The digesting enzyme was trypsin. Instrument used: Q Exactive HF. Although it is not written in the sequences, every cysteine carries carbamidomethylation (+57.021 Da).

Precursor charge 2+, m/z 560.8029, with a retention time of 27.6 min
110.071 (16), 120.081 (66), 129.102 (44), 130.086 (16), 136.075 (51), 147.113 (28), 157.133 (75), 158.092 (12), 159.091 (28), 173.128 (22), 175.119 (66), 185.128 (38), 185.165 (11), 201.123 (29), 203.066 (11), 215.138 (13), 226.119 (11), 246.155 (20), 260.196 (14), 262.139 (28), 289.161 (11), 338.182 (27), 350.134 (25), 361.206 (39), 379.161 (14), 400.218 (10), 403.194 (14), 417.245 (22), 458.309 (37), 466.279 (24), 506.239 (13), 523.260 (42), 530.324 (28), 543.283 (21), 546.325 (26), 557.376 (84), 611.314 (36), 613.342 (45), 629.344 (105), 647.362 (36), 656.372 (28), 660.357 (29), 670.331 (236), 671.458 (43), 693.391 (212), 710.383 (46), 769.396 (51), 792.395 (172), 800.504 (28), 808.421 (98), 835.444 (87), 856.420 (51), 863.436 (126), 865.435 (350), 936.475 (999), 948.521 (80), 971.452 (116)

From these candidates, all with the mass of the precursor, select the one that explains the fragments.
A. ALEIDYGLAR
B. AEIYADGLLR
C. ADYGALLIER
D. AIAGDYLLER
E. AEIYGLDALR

Candidate D. The matched b and y ions number 4 for A, 2 for B, 4 for C, 8 for D and 1 for E.

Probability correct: 0.99
Assigned peaks: y8 (936.475), y7 (865.435), y5 (693.391), y6 (808.421), a2 (157.133), y1 (175.119), imm Y (136.075), b2 (185.128), y4 (530.324), y3 (417.245), y1-NH3 (158.092), y3-NH3 (400.218)